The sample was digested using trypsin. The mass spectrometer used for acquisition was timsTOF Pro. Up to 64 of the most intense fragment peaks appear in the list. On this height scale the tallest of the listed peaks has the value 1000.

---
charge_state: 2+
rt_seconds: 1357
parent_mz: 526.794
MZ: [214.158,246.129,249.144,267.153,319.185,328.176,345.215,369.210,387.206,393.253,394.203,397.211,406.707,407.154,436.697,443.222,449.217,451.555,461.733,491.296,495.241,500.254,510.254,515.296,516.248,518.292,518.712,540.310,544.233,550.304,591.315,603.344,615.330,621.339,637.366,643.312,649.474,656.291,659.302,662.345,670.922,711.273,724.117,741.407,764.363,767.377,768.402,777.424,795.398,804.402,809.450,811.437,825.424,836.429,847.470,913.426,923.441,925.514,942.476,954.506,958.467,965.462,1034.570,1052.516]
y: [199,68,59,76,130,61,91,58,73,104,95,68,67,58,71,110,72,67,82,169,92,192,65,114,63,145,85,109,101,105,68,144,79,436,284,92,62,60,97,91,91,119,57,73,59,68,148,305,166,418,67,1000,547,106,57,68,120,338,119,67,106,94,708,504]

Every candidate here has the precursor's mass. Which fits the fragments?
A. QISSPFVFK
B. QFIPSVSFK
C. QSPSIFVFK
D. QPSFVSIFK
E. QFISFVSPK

A, peptide QISSPFVFK. How many b and y ions does each candidate match? 5 for A, 0 for B, 2 for C, 0 for D and 0 for E.

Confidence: fairly high
What each peak is:
a2 214.158
y5++ 319.185
y3 393.253
y7-H2O++ 397.211
y4 540.310
y5 637.366
b6-NH3 643.312
b7-H2O 741.407
y7 811.437